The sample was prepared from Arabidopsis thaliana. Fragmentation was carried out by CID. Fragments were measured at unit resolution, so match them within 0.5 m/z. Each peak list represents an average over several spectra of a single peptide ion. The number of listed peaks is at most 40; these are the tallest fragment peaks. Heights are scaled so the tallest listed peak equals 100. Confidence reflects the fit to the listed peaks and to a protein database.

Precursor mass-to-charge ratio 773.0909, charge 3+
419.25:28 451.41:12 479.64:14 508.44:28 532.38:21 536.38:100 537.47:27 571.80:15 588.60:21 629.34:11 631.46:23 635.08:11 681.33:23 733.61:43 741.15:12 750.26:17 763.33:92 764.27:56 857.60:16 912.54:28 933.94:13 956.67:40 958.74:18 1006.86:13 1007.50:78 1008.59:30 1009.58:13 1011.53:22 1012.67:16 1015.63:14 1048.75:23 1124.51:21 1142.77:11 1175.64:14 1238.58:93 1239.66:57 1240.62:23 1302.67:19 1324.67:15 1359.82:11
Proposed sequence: [+304.2054]-AGDPIVVWC[+57.0215]GPQPNAK[+304.2054]
Confidence: 0.90
Other possibilities: none
Calculated mass: 2316.2510 Da
Residues the ladder does not order: A1-V6, P11-Q12, P13-A15
Matched peaks: y1 (451.41); y4 (733.61); y6 (958.74); y7 (1015.63); y7++ (508.44); y8 (1175.64); y8++ (588.60); y9++ (681.33); b6 (857.60); b7 (956.67); b8 (1142.77); b8++ (571.80); b9 (1302.67); b10 (1359.82)